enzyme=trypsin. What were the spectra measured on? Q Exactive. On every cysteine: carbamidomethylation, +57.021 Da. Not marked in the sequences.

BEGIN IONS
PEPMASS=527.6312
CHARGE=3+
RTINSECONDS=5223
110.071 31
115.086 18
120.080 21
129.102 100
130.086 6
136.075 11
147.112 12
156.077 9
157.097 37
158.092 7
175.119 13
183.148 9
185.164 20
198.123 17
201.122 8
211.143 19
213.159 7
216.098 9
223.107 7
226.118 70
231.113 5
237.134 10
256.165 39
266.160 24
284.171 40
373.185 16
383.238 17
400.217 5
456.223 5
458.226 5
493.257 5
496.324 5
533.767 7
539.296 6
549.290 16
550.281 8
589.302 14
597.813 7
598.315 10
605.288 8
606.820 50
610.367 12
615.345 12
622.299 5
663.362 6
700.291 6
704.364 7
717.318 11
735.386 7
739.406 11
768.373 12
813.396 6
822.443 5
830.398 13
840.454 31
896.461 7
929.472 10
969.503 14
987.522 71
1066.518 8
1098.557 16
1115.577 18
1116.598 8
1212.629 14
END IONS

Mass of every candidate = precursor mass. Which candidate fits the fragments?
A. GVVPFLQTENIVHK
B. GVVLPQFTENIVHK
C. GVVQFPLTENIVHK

GVVLPQFTENIVHK, listed as B. Matches (b and y ions) = 10 for A, 14 for B and 10 for C.

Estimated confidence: confident
Annotation:
110.071 Imm-H
120.080 Imm-F
129.102 a2
130.086 y1-NH3
147.112 y1
157.097 b2
183.148 internal LP-CO
185.164 internal VL-CO
198.123 internal PQ-CO
211.143 internal LP
213.159 internal VL
226.118 internal PQ
237.134 internal VH
256.165 b3
266.160 y2-H2O
284.171 y2
373.185 internal PQF
383.238 y3
458.226 internal TENI
496.324 y4
549.290 y9-H2O 2+
597.813 y10-H2O 2+
598.315 y10-H2O 2+ iso1
606.820 y10 2+
610.367 y5
663.362 y11 2+
717.318 internal PQFTEN
739.406 y6
822.443 y7-H2O
840.454 y7
987.522 y8
1098.557 y9-NH3
1115.577 y9
1212.629 y10